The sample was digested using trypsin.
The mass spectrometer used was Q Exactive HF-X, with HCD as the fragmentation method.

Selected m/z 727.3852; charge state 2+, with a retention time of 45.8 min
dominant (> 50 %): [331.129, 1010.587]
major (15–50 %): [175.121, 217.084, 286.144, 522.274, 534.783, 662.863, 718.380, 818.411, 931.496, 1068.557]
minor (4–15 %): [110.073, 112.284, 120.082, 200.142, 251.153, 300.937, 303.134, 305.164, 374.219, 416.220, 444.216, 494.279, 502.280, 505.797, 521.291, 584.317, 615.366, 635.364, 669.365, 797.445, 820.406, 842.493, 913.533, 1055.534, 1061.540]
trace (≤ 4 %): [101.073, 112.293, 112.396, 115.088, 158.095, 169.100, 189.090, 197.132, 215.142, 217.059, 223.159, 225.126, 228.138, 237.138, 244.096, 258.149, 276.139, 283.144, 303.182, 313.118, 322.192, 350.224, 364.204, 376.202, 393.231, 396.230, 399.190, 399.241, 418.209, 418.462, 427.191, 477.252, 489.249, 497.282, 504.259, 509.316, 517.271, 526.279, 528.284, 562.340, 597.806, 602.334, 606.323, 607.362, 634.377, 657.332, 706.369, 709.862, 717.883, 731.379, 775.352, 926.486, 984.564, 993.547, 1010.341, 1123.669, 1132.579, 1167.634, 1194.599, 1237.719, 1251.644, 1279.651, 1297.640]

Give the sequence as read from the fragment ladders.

The precursor has m/z 727.3852 and charge 2+, which gives a neutral mass of 1452.756 Da.

Here is the y series, read from the C-terminus and starting from water plus a proton (19.018):
y1 175.121: +156.103 = R
y2 322.192: +147.071 = F
y3 393.231: +71.039 = A
y4 521.291: +128.060 = Q
y5 634.377: +113.086 = L/I
y6 797.445: +163.068 = Y
y7 926.486: +129.041 = E
y8 1055.534: +129.048 = E
From the final y ion to the full peptide (MH+): 398.23 = residues not identified by this step

b series, N-terminal residue first, counted from a proton (1.007):
b? 399.241: +398.234 = residues not identified by this step
b? 528.284: +129.043 = E
b? 657.332: +129.048 = E
b? 1061.540: +404.208 = residues not identified by this step
b? 1132.579: +71.039 = A
b? 1279.651: +147.072 = F
MH+ less water exceeds the last b ion by 156.10, corresponding to R

Together the steps give [gap 398.234]EEYLQAFR, with each open stretch written as its mass. L stands for leucine or isoleucine, which have the same mass.

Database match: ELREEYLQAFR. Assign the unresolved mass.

Gap 398.234 -> ELR (398.228)
The whole peptide comes to 1452.736 Da, against 1452.756 measured.

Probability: 99%
Ions assigned: 101.073 Imm-Q | 120.082 Imm-F | 158.095 y1-NH3 | 175.121 y1 | 215.142 a2 | 225.126 b2-H2O | 305.164 y2-NH3 | 322.192 y2 | 376.202 y3-NH3 | 393.231 y3 | 399.241 b3 | 504.259 y4-NH3 | 521.291 y4 | 522.274 b8-H2O(2+) | 528.284 b4 | 597.806 y9-NH3(2+) | 606.323 y9(2+) | 634.377 y5 | 657.332 b5 | 662.863 y10(2+) | 718.380 precursor-H2O(2+) | 797.445 y6 | 926.486 y7 | 1055.534 y8 | 1061.540 b8 | 1132.579 b9 | 1194.599 y9-NH3 | 1279.651 b10
Probable co-eluting peptide: SENLPANLIQAQR/2 at m/z 727.40, with 217.084 b2 | 303.182 y2 | 331.129 b3 | 374.219 y3 | 444.216 b4 | 502.280 y4 | 615.366 y5 | 842.493 y7 | 913.533 y8 | 1010.587 y9 | 1123.669 y10 | 1237.719 y11